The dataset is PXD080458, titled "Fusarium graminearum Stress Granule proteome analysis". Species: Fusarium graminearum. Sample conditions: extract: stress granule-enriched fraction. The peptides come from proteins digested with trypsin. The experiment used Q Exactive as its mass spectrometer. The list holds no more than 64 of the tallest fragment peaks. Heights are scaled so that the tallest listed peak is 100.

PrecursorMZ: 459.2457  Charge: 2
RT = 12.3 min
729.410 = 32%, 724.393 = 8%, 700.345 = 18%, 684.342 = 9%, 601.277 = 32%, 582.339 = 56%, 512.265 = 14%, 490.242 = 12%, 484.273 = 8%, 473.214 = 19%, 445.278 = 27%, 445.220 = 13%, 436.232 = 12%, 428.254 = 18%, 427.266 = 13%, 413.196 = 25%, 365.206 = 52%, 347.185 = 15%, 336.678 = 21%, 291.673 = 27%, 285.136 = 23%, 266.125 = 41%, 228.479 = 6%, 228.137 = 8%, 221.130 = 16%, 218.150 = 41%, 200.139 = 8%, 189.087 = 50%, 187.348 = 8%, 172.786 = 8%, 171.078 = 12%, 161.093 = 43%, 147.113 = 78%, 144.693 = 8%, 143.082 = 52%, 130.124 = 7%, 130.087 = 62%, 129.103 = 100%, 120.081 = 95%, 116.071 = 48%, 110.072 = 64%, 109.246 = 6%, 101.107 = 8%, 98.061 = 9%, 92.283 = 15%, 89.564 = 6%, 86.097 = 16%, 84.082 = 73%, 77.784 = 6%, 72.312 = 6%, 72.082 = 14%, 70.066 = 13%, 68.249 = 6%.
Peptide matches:
1. STFHQVAK | 99%
Mods: none
Elemental formula: C41H64N12O12
Monoisotopic mass: 916.4767 Da
Precursor error: +0.2 ppm
Explained intensity: 78%
Backbone bonds with an ion: 6 of 7
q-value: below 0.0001
Protein: Isocitrate dehydrogenase [NAD] subunit 1, mitochondrial (FUG_LOCUS18700, A0A2H3GY98)
Location: 226-233
Taxon: Gibberella zeae
Matched peaks: y1 at 147.113, y2 at 218.150, y4 at 445.278, y5 at 582.339, y5(2+) at 291.673, y6 at 729.410, y6(2+) at 365.206, b2 at 189.087, b4 at 473.214, b5 at 601.277, b6 at 700.345, y1-18 at 129.103, y1-17 at 130.087, y2-18 at 200.139, y4-18 at 427.266, y4-17 at 428.254, b2-18 at 171.078, a2 at 161.093, a4 at 445.220, QV internal at 228.137, HQ internal at 266.125, FH internal at 285.136, FHQ internal at 413.196, HQVA internal at 436.232, FHQV internal at 512.265, imm V at 72.082, imm K-17 at 84.082, imm K at 101.107, imm H at 110.072, imm F at 120.081